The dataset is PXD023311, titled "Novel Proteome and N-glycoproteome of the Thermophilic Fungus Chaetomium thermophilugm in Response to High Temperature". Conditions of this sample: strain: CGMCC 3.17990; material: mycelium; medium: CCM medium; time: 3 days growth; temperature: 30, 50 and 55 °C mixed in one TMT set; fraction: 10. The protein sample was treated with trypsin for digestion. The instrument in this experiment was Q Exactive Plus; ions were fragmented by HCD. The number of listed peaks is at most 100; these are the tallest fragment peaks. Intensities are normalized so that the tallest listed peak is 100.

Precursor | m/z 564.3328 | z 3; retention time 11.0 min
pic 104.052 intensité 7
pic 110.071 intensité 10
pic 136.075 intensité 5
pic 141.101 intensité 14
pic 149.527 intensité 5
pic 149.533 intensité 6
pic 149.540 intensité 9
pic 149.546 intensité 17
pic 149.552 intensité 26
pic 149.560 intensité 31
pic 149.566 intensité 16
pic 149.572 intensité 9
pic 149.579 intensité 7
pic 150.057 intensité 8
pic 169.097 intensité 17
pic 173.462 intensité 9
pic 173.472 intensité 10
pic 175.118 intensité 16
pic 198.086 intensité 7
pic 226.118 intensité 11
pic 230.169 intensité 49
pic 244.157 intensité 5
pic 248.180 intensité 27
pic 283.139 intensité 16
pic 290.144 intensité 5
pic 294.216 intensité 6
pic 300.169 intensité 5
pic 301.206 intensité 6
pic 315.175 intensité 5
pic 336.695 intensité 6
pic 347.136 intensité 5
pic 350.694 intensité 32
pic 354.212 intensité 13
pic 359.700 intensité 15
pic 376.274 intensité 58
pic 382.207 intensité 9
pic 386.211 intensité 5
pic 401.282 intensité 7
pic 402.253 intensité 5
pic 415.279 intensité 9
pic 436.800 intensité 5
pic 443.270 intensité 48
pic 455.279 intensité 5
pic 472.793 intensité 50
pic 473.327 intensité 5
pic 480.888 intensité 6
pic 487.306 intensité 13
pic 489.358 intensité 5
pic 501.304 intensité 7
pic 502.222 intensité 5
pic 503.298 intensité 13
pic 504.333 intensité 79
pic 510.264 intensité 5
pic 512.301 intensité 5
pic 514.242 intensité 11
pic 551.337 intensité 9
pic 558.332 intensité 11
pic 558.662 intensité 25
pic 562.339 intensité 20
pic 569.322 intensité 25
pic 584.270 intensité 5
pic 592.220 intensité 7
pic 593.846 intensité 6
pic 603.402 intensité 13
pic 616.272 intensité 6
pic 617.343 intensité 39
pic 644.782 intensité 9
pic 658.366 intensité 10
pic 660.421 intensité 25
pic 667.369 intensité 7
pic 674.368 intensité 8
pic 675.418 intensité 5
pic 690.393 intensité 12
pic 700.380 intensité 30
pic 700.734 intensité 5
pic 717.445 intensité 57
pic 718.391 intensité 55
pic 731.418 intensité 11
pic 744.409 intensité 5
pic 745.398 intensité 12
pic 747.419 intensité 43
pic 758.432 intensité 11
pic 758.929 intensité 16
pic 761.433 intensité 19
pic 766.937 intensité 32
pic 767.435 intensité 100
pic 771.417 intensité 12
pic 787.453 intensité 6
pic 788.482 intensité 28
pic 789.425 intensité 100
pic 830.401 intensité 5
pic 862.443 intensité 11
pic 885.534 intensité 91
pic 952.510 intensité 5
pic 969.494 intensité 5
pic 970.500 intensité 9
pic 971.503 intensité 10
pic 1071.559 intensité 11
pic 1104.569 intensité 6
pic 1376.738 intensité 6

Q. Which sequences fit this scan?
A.
1) (tmt)-K(tmt)LEN(deam)GQGEK(tmt) | 0.99

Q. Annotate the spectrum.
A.
230.169 whole tag
244.157 y2-H2O++
294.216 b1++
336.695 y4-H2O++
376.274 y1
415.279 b3++
472.793 b4++
487.306 y2-H2O
501.304 b5++
558.332 precursor-H2O+++
558.662 precursor-NH3+++
562.339 y3
593.846 b7++
658.366 b8++
690.393 y4
747.419 y5
862.443 y6
1104.569 y8

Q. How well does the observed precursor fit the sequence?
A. Calculation gives m/z 564.3363, hence an error of -6.2 ppm.

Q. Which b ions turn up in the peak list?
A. b1, b3, b4, b5, b7 and b8.

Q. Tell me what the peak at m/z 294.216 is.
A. mz=294.216; ion=b1++; description=the first residue (K), charge 2+